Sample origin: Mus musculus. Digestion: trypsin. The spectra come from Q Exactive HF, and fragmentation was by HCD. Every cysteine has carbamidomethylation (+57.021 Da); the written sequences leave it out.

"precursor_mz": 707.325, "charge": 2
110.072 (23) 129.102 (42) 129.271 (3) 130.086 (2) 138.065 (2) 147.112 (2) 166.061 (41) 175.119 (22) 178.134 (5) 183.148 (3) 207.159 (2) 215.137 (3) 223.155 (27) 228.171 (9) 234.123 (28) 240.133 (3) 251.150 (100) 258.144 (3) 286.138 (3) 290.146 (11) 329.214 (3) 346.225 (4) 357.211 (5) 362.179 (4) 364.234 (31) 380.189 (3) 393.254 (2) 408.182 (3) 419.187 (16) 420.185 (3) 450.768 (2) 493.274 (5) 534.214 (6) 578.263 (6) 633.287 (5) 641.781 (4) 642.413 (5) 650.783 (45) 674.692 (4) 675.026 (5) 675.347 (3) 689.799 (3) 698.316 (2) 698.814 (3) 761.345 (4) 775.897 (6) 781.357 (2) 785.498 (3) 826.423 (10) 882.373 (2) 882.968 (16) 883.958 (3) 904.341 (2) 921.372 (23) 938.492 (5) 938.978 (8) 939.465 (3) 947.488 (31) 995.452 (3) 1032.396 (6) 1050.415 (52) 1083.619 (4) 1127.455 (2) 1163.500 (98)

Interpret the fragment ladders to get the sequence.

The precursor's neutral mass is 1412.635 Da, given m/z 707.325 and charge 2+.

y series from the C-terminal end, starting value H2O + H+ (19.018):
y1 175.119: +156.101 = R
y2 290.146: +115.027 = D
y3 419.187: +129.041 = E
y4 534.214: +115.027 = D
y5 633.287: +99.073 = V
y6 761.345: +128.058 = Q
y7 921.372: +160.027 = C(+57.02)
y8 1050.415: +129.043 = E
y9 1163.500: +113.085 = L/I
Mass difference, last y ion to MH+: 250.14 = a gap that may be H + L/I (this step gives no order)

From a start of one proton (1.007), the b ions read from the N-terminal end:
b2 251.150: +250.143 = a gap that may be H + L/I (this step gives no order)
b3 364.234: +113.084 = L/I
b4 493.274: +129.040 = E
b6 781.357: +288.083 = a gap that may be C(+57.02) + Q (this step gives no order)
b8 995.452: +214.095 = a gap that may be D + V (this step gives no order)
Last b -> MH+ - H2O (whole peptide): 400.18 = an unassigned stretch

Partial sequence: [250.143 Da]LECQVDEDR. I and L are not distinguished.

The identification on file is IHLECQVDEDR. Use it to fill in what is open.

- IH: calculated 250.143, observed 250.143
Its calculated mass is 1412.635 Da, and the precursor gives 1412.635.

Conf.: very high
Annotation: 110.072 (immonium H); 175.119 (y1); 223.155 (a2); 251.150 (b2); 290.146 (y2); 346.225 (b3-H2O); 364.234 (b3); 419.187 (y3); 493.274 (b4); 534.214 (y4); 633.287 (y5); 641.781 (y10-H2O^2+); 650.783 (y10^2+); 698.316 (precursor-H2O^2+); 698.814 (precursor-NH3^2+); 761.345 (y6); 781.357 (b6); 904.341 (y7-NH3); 921.372 (y7); 995.452 (b8); 1032.396 (y8-H2O); 1050.415 (y8); 1163.500 (y9)